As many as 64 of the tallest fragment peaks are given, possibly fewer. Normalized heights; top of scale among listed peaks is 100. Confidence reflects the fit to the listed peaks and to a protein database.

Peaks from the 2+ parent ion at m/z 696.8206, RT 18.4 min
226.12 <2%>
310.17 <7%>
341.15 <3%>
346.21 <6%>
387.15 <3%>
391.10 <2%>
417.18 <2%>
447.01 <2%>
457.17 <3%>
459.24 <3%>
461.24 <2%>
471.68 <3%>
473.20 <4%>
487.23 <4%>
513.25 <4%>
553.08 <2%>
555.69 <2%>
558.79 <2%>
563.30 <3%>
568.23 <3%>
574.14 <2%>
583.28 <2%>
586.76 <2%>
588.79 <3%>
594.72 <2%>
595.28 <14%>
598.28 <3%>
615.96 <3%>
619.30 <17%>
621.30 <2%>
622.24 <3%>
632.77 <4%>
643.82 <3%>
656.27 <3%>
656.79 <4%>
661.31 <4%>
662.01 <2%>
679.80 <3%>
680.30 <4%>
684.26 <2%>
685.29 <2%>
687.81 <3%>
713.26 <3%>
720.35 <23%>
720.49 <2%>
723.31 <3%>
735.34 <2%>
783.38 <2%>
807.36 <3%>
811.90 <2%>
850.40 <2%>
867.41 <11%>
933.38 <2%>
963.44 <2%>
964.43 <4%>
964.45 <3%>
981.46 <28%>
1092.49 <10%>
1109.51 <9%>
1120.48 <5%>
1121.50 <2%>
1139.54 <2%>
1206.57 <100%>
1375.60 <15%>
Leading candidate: ADPQNFTGTDAQK (prob. 99%)
Chemical formula: C58H89N17O23; Calculated mass: 1391.6317 Da; Error: -3.6 ppm; Bond coverage: 9 of 12; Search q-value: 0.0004; Precursor neutral mass: 1391.627 Da; Residues the ladder does not order: G8-T9, A11-K13
Interpreted peaks:
internal PQ: 226.12
y3: 346.21
y4: 461.24
internal PQNF: 487.23
y11-NH3++: 595.28
y6: 619.30
b6-NH3: 656.27
y12++: 661.31
p-H2O++: 687.81
y7: 720.35
y8-NH3: 850.40
y8: 867.41
y9-H2O: 963.44
y9-NH3: 964.43
y9-H2O iso1: 964.45
y9: 981.46
y10-NH3: 1092.49
y10: 1109.51
y11: 1206.57

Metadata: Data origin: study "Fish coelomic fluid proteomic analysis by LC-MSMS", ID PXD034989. Proteins were subjected to digestion with trypsin. Acquisition instrument: timsTOF Pro.